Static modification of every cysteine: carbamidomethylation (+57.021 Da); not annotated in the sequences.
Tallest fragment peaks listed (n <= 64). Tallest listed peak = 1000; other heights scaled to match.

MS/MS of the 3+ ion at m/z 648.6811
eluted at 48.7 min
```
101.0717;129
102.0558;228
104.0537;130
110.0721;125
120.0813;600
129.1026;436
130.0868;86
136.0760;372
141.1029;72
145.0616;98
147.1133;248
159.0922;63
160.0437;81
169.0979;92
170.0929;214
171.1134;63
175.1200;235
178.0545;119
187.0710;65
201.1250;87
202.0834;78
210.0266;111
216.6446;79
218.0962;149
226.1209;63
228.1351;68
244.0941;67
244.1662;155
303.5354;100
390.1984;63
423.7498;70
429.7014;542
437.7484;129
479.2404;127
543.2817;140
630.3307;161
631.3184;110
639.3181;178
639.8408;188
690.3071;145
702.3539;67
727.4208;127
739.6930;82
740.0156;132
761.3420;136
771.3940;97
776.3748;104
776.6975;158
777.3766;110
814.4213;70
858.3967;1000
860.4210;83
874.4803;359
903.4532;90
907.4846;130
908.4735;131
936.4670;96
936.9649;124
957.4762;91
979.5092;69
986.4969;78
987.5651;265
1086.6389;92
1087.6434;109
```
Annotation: {"y1": 147.11, "y3": 390.20, "y6": 690.31, "y7": 761.34, "y8": 858.40, "y8²⁺": 429.70, "y9": 957.48, "y9²⁺": 479.24, "y17²⁺": 908.47, "b7": 727.42, "b8": 874.48, "b8²⁺": 437.75, "b9": 987.57, "b10": 1086.64, "y1-H2O": 129.10, "y1-NH3": 130.09, "y14-NH3²⁺": 771.39, "internal PA-CO": 141.10, "internal PA": 169.10, "internal PAG": 226.12, "internal NI": 228.14, "internal NE": 244.09, "Imm-E": 102.06, "Imm-F": 120.08, "b10 M+1": 1087.64}
Possible sequences:
1. KTGVNINFIVPAGNENEK: confident
Modifications: none
Elemental formula: C85H138N24O28
Bonds covered: 9 of 17
Order not shown by the fragments: T2-N7, G13-E15, N16-E17

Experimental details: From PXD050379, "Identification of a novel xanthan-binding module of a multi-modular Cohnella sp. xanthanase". Source organism: Cohnella sp. A xanthan-degrading Cohnella sp. isolate from spoiled food thickener was grown on LB, glucose mineral medium or xanthan mineral medium. Culture supernatant secretomes (three biological replicates per medium) were compared by label-free proteomics to find xanthan-induced enzymes, leading to the xanthanase CspXan9 and its novel CBM66 xanthan-binding module. Recorded for this sample: strain: 56 VKM B-36720; genome: JAZDQE000000000; material: culture supernatant (secretome); extract: in-gel tryptic digest. The digest was prepared with trypsin. Which instrument and fragmentation? Q Exactive HF and HCD.